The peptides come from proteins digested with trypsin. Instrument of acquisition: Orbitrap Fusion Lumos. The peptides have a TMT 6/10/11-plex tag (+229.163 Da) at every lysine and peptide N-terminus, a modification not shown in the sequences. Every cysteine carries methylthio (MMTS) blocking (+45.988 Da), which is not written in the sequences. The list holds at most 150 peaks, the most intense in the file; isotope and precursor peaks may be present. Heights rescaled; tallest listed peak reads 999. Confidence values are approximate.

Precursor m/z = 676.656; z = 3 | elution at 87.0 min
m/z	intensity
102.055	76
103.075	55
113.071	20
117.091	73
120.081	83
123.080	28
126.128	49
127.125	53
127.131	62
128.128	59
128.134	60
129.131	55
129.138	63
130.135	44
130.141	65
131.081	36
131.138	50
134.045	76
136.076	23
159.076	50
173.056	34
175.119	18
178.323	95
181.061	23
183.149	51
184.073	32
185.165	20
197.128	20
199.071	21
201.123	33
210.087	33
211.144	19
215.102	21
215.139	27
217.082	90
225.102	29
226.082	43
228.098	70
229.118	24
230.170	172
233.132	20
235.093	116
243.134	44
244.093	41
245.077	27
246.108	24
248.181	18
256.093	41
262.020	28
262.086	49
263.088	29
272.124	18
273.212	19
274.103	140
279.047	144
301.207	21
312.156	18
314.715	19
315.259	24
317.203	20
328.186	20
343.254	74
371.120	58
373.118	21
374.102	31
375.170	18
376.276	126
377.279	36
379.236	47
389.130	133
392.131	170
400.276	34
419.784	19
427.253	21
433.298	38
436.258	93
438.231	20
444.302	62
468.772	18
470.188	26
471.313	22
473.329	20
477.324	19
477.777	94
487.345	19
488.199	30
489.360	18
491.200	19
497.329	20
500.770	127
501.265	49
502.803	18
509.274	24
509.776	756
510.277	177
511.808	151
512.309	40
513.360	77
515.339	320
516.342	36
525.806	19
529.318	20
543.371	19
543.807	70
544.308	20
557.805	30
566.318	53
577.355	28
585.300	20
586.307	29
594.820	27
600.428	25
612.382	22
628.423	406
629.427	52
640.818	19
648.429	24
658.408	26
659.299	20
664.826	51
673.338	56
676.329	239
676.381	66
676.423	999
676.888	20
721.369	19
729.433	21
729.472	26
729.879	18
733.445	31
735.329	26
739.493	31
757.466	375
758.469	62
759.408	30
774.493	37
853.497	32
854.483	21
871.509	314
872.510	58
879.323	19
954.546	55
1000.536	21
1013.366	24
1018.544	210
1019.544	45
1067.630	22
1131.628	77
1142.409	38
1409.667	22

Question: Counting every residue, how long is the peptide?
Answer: 16 residues.

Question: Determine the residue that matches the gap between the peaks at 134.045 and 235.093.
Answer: Measured gap 101.048 versus residue mass 101.048: a match to threonine (T).

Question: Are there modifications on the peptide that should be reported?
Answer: Yes, record oxidation on M7.

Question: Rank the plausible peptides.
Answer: ITALENM(ox)LCELVDGTD (confident, 99%)

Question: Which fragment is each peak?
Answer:
134.045: y1 +D
235.093: y2 +T
343.254: b1 +I
444.302: b2 +T
515.339: b3 +A
628.423: b4 +L
757.466: b5 +E
871.509: b6 +N
1018.544: b7 +M(ox)
1131.628: b8 +L
1409.667: b10 +CE
217.082: y2-18
274.103: y3-18
389.130: y4-18
488.199: y5-18
879.323: y8-18
497.329: b3-18
853.497: b6-18
854.483: b6-17
954.546: b7-64
1000.536: b7-18
1067.630: b8-64
315.259: a1
487.345: a3
600.428: a4
729.472: a5
272.124: internal-VDG
328.186: internal-LVD
375.170: internal-NM(ox)L
392.131: internal-LCE
491.200: internal-CELV
102.055: imm E
230.170: cleaved tag
126.128: reporter ion
127.125: reporter ion
127.131: reporter ion
128.128: reporter ion
128.134: reporter ion
129.131: reporter ion
129.138: reporter ion
130.135: reporter ion
130.141: reporter ion
131.138: reporter ion
516.342: b3 13C
629.427: b4 13C
758.469: b5 13C
872.510: b6 13C
1019.544: b7 13C